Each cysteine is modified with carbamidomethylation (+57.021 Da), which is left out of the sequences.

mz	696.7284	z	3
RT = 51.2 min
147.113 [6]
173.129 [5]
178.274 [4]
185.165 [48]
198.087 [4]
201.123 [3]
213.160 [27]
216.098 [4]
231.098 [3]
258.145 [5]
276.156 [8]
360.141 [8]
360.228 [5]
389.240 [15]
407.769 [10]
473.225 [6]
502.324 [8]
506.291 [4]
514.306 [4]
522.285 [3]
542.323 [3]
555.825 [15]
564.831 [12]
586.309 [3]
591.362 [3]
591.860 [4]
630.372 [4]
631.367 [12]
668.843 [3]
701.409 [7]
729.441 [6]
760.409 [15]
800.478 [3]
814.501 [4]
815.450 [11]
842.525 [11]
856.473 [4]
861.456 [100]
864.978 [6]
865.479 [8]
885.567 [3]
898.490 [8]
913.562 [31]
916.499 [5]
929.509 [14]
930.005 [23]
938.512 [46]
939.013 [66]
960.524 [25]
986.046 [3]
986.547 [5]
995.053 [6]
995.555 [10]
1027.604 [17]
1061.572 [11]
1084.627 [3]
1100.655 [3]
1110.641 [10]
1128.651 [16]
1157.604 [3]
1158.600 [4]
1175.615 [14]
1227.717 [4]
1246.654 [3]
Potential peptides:
  VLFVRNLANTVTEEILEK (0.99)
Modifications: none
Molecular formula: C94H158N24O29
Calculated mass: 2087.1627 Da
Mass error: +0.3 ppm
Share of listed intensity explained: 91%
Backbone bonds with an ion: 16 of 17
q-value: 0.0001
Observed mass: 2087.163 Da
Stretches of unproven order: R5-N6
Matched peaks:
y(1): 147.11
y(2): 276.16
y(3): 389.24
y(4): 502.32
y(5): 631.37
y(6): 760.41
y(7): 861.46
y(8): 960.52
y(9): 1061.57
y(10): 1175.62
y(11): 1246.65
y(14) 2+: 815.45
y(15) 2+: 864.98
y(16) 2+: 938.51
y(17) 2+: 995.05
b(2): 213.16
b(3): 360.23
b(6): 729.44
b(7): 842.53
b(8): 913.56
b(9): 1027.60
b(9) 2+: 514.31
b(10): 1128.65
b(10) 2+: 564.83
b(11): 1227.72
y(2)-H2O: 258.15
y(9)-H2O 2+: 522.29
y(10)-H2O: 1157.60
y(10)-NH3: 1158.60
y(15)-NH3 2+: 856.47
y(16)-H2O 2+: 929.51
y(16)-NH3 2+: 930.01
y(17)-H2O 2+: 986.05
y(17)-NH3 2+: 986.55
b(10)-H2O: 1110.64
b(10)-H2O 2+: 555.83
a(2): 185.17
a(8): 885.57
a(10): 1100.66
int TV-CO: 173.13
int NT-H2O: 198.09
int TV: 201.12
int NT: 216.10
int TE: 231.10
int TEE: 360.14
int TEEI: 473.23
y(15) 2+ iso1: 865.48
y(16) 2+ iso1: 939.01
y(17) 2+ iso1: 995.56

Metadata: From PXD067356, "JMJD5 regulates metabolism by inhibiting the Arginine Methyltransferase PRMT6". Species listed for the study: Homo sapiens and Mus musculus. The study asks how the dioxygenase JMJD5 acts on its targets and identifies arginine hydroxylation of ISY1, which then inhibits PRMT6. These runs analyse ISY1 in the presence of wild-type or catalytically dead JMJD5, in triplicate, presumably to detect the JMJD5-dependent hydroxylation. Sample details: genotype: JMJD5 wild type. Digestion enzyme: trypsin. Instrument and fragmentation method: Orbitrap Fusion Lumos, HCD.